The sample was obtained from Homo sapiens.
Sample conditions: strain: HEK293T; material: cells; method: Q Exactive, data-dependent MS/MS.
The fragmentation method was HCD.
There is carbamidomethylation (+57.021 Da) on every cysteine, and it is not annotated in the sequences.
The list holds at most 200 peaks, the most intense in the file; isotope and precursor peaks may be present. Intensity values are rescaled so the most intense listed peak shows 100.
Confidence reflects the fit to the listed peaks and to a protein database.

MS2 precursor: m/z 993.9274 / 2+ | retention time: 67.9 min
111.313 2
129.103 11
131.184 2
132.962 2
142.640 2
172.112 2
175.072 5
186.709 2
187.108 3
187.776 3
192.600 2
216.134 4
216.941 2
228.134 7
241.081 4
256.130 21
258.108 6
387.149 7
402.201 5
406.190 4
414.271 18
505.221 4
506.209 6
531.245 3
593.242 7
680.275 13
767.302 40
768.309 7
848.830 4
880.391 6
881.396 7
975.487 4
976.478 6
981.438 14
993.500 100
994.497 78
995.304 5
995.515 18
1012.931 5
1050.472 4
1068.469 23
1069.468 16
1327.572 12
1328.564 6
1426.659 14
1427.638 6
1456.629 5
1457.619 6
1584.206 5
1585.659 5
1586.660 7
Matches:
  SSVQEECVSTISSSKDED (confidence 99%)
PTMs: only the fixed ones
Molecular formula: C77H127N21O38S
Precursor mass error: +1.6 ppm
Bond coverage: 11 of 17
Species: Homo sapiens
Neutral mass: 1985.840 Da
Residues whose order the peaks leave open: V3-Q4, C7-V8, K15-D18
Peaks accounted for:
| m/z | ion |
|---|---|
| 175.072 | b2 |
| 187.108 | int(SV) |
| 216.134 | int(SK) |
| 228.134 | int(VQ) |
| 256.130 | b3-H2O |
| 258.108 | int(QE) |
| 387.149 | int(QEE) |
| 402.201 | b4 |
| 506.209 | y4 |
| 531.245 | b5 |
| 593.242 | y5 |
| 680.275 | y6 |
| 767.302 | y7 |
| 768.309 | y7 M+1 |
| 880.391 | y8 |
| 981.438 | y9 |
| 1068.469 | y10 |
| 1069.468 | y10 M+1 |
| 1327.572 | y12 |
| 1585.659 | y14 |
| 1586.660 | y14 M+1 |